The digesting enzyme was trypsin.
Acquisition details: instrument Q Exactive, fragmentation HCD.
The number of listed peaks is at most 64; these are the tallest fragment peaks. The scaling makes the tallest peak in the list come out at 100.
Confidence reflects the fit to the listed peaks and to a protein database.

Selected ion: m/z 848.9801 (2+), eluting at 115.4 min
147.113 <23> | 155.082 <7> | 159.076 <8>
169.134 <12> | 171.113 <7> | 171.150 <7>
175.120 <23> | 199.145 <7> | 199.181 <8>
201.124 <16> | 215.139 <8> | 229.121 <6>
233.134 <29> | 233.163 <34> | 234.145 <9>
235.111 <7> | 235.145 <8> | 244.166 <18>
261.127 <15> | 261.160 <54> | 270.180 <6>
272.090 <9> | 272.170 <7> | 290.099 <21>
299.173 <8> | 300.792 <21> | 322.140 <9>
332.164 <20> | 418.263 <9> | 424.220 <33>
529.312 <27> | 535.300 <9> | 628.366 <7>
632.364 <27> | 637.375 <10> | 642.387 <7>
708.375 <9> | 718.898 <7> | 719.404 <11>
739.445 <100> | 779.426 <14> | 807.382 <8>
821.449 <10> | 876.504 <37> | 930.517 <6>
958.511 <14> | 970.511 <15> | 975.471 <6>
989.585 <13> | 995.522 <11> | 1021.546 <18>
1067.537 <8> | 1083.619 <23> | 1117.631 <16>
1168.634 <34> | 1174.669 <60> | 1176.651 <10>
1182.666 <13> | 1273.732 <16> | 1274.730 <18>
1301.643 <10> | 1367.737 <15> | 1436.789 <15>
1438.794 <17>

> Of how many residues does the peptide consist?
16 residues.

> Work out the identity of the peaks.
| m/z | ion |
|---|---|
| 175.12 | y1 |
| 529.31 | y5 |
| 642.39 | y6 |
| 739.45 | y7 |
| 876.50 | y8 |
| 989.59 | y9 |
| 1117.63 | y11 |
| 1174.67 | y12 |
| 1273.73 | y13 |
| 637.38 | y13^2 |
| 1436.79 | y14 |
| 718.90 | y14^2 |
| 261.16 | b2 |
| 424.22 | b3 |
| 708.38 | b7 |
| 821.45 | b8 |
| 958.51 | b9 |
| 1168.63 | b11 |
| 628.37 | y13-18^2 |
| 233.16 | a2 |
| 930.52 | a9 |
| 171.11 | internal GL |
| 719.40 | y14^2 M+1 |
| 1274.73 | y13 M+1 |

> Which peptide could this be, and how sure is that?
FLYVGGALHPLPSGLR
Reliability: very high
Another precursor seems to contribute: M[Oxidation]IAGQVLDINLAAEPK (2+), giving y1 147.11, y2 244.17, b2 261.13, b3 332.16, y9 970.51, y11 1182.67, y14 1438.79